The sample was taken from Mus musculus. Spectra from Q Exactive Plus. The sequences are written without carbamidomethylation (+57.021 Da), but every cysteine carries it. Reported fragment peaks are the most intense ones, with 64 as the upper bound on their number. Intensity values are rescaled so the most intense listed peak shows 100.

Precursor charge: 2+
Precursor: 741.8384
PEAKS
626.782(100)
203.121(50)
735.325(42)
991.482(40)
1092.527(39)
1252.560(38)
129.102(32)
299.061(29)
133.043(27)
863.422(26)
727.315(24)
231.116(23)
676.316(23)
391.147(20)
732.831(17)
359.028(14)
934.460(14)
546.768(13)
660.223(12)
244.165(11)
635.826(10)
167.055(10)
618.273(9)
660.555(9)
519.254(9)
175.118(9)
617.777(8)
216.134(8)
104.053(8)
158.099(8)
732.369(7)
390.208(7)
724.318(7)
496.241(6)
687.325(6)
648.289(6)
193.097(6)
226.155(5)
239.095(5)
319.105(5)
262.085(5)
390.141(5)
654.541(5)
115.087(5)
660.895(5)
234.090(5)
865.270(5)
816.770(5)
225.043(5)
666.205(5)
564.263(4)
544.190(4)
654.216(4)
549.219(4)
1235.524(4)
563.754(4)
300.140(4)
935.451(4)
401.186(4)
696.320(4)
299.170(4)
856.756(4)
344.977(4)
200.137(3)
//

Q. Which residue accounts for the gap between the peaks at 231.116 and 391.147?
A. The distance between the peaks is 160.031, which fits the residue mass of cysteine (C) with carbamidomethylation, 160.031.

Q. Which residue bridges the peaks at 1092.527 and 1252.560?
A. A residue mass of 160.031, that of cysteine (C) with carbamidomethylation, matches the observed gap of 160.033.

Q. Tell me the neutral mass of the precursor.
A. 1481.662 Da, calculated as (m/z − 1.00728) × 2.

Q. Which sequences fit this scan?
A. MVCTGAKSEEQSR
P(correct): 99%
Other possibilities: none

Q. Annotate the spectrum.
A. 175.118 y1 +R | 390.208 y3 +QS | 519.254 y4 +E | 648.289 y5 +E | 735.325 y6 +S | 863.422 y7 +K | 934.460 y8 +A | 991.482 y9 +G | 496.241 y9++ | 1092.527 y10 +T | 546.768 y10++ | 1252.560 y11 +C | 626.782 y11++ | 676.316 y12++ +V | 231.116 b2 +MV | 391.147 b3 +C | 549.219 b5 +TG | 1235.524 y11-NH3 | 617.777 y11-H2O++ | 618.273 y11-NH3++ | 203.121 a2 | 732.831 precursor-H2O++ | 200.137 int AK | 216.134 int KS | 234.090 int CT-CO | 262.085 int CT | 319.105 int CTG | 390.141 int CTGA | 104.053 imm(M) | 133.043 imm(C(cam)) | 935.451 y8 isotope

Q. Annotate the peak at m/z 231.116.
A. Peak at m/z 231.116, assigned b2: the first 2 residues (MV), charge 1+.

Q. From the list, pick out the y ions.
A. y1, y3, y4, y5, y6, y7, y8, y9, y10, y11 and y12.

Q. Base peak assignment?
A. That's y11++ at m/z 626.782, in other words the last 11 residues (CTGAKSEEQSR), charge 2+.